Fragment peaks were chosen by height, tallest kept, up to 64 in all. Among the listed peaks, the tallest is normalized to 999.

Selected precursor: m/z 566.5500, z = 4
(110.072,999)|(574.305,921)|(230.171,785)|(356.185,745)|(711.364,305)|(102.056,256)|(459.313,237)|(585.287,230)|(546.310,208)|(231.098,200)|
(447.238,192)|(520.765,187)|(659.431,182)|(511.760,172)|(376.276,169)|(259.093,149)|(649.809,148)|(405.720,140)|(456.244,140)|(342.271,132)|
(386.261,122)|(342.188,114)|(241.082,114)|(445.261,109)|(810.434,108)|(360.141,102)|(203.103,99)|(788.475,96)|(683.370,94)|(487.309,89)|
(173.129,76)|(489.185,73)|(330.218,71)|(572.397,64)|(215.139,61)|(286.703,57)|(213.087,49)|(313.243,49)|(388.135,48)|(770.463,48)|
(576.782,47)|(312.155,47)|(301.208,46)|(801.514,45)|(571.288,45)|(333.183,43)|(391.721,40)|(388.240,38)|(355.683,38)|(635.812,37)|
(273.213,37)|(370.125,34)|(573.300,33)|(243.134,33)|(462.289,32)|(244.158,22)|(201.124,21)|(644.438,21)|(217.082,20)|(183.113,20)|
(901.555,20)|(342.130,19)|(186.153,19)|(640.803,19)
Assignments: 376.276 [y1 +K[TMT6plex]]; 301.208 [b1 +[TMT6plex]-A]; 388.240 [b2 +S]; 445.261 [b3 +G]; 574.305 [b4 +E]; 711.364 [b5 +H]; 356.185 [b5++]; 810.434 [b6 +V]; 405.720 [b6++]; 456.244 [b7++ +T]; 520.765 [b8++ +E]; 585.287 [b9++ +E]; 649.809 [b10++ +E]; 459.313 [y2-CH4SO]; 572.397 [y3-CH4SO]; 659.431 [y4-CH4SO]; 788.475 [y5-CH4SO]; 901.555 [y6-CH4SO]; 447.238 [b7-H2O++]; 511.760 [b8-H2O++]; 640.803 [b10-H2O++]; 273.213 [a1]; 546.310 [a4]; 683.370 [a5]; 173.129 [int(VT-CO)]; 183.113 [int(VT-H2O)]; 201.124 [int(VT)]; 203.103 [int(TE-CO)]; 213.087 [int(TE-H2O)]; 215.139 [int(EI-CO)]; 217.082 [int(ES)]; 231.098 [int(TE)]; 241.082 [int(EE-H2O)]; 243.134 [int(EI)]; 259.093 [int(EE)]; 342.130 [int(TEE-H2O)]; 360.141 [int(TEE)]; 370.125 [int(EEE-H2O)]; 388.135 [int(EEE)]; 489.185 [int(TEEE)]; 102.056 [imm(E)]; 110.072 [imm(H)]; 230.171 [cleaved tag]
Plausible peptides:
#1 [TMT6plex]-ASGEHVTEEEIESLM[Oxidation]K[TMT6plex], 90%
Calculated monoisotopic mass: 2262.1455 Da
Precursor mass error: +11.2 ppm
Source protein: Troponin C, skeletal muscle (Tnnc2, P20801)
Taxon: Mus musculus

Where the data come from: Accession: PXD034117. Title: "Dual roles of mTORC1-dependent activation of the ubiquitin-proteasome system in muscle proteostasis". Organism(s): Mus musculus. Sample details: material: skeletal muscle. Proteins were proteolysed with trypsin. MS/MS acquired on Q Exactive HF.